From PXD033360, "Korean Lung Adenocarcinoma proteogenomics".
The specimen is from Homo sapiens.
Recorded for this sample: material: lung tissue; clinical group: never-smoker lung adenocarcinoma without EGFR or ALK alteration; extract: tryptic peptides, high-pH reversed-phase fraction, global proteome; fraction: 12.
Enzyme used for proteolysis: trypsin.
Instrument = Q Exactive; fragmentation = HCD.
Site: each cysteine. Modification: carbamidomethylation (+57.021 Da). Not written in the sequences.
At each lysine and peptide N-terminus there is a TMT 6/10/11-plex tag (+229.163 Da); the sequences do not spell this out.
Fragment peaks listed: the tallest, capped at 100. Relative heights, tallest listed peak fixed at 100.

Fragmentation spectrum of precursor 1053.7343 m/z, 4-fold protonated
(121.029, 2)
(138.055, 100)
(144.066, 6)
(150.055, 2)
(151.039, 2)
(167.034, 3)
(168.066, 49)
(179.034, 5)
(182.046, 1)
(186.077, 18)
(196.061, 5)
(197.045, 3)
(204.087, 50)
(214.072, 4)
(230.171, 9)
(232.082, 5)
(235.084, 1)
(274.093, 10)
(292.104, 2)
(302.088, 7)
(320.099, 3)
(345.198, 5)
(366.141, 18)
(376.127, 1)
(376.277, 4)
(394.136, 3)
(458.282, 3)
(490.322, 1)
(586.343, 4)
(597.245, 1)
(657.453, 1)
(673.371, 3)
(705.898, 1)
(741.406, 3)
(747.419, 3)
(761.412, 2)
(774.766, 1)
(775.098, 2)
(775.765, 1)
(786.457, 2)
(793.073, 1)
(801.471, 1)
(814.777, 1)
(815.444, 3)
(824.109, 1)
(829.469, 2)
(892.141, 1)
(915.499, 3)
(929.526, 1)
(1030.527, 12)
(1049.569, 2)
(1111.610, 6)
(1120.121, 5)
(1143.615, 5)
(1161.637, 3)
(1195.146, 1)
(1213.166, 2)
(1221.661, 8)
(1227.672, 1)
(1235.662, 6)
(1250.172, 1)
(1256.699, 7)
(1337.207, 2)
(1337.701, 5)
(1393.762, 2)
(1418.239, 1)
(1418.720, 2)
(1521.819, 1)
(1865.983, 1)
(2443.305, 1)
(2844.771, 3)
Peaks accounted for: HexNAc fragment (138.06), HexNAc (204.09), HexNAc-2H2O (168.07), HexNAc-H2O (186.08), HexHexNAc (366.14), b7+ (1030.53), intact tag (230.17), Y1++ (1221.66), b9+ (1256.70), HexNAc fragment (144.07), b8+ (1143.62), Y0++ (1120.12), b1+ (345.20), y1+ (376.28), b3+ (586.34), b4+ (673.37), b2+ (458.28), b6+ (915.50), b5+ (786.46), b10+ (1393.76), b11++ (761.41), y5-NH3+ (829.47), y2+ (490.32), b11+ (1521.82), Y1+++ (814.78)
Top hit: DLQSLEDILHQVENK, glycosylated (about 1972 Da of glycan, composition uncertain), taking the precursor as the M+1 isotope peak, fairly high